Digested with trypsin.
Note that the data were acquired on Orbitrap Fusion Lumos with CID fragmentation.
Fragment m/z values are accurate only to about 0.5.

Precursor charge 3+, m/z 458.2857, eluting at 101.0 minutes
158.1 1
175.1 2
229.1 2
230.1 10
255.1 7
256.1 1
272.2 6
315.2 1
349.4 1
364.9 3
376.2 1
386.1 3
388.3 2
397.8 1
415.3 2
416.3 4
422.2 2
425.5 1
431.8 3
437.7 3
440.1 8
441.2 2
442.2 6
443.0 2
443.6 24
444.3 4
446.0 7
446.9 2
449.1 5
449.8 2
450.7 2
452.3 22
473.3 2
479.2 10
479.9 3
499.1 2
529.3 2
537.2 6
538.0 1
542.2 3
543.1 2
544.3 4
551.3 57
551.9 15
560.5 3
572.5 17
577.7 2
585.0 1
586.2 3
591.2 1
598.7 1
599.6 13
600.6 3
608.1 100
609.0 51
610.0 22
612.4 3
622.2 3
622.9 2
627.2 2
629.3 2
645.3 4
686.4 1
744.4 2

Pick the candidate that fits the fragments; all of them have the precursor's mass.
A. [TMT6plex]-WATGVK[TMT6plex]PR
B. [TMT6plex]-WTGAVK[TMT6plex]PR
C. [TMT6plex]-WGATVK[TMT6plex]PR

Answer: C

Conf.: almost certain, 99%
Ions assigned: 175.1 (y1), 255.1 (y2-NH3), 272.2 (y2), 364.9 (y4++), 415.3 (y5++), 416.3 (b1), 452.3 (precursor-H2O+++), 479.2 (y7++), 544.3 (b3), 551.3 (b6++), 599.6 (b7++), 612.4 (y3-NH3), 645.3 (b4)